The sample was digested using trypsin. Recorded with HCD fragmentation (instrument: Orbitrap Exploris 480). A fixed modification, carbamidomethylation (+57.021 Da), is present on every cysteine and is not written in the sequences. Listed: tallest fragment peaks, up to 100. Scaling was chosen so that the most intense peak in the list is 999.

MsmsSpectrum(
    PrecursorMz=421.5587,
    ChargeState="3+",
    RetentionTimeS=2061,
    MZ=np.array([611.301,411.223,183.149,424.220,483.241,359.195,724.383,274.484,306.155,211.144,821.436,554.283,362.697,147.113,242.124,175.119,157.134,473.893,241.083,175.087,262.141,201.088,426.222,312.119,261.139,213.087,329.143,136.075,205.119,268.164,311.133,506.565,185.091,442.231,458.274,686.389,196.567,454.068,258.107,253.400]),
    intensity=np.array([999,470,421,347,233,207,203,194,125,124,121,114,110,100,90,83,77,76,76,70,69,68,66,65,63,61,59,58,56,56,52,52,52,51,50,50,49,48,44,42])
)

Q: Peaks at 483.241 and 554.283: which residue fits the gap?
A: Observed difference: 71.042. Matching residue: alanine (A). Residue mass: 71.037.

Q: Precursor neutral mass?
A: First m/z − 1.00728, then × 3: 1261.654 Da.

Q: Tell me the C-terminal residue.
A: That is arginine (R).

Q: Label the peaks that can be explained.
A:
mz,ion
175.119,y1 +R
426.222,y3 +HN
483.241,y4 +G
242.124,y4²⁺
554.283,y5 +A
611.301,y6 +G
306.155,y6²⁺
724.383,y7 +I
362.697,y7²⁺
821.436,y8 +P
411.223,y8²⁺
258.107,b2 +QE
329.143,b3 +A
442.231,b4 +L
241.083,b2-NH3
311.133,b3-H2O
312.119,b3-NH3
424.220,b4-H2O
183.149,internal-LP-CO
201.088,internal-EA
211.144,internal-LP
268.164,internal-PIG

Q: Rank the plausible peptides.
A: QEALPIGAGHNR, 99%

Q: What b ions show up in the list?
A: b2, b3 and b4.

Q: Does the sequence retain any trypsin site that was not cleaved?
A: There are none.

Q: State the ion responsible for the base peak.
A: m/z 611.301: y6, the last 6 residues (GAGHNR), charge 1+.

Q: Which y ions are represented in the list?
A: y1, y3, y4, y5, y6, y7 and y8.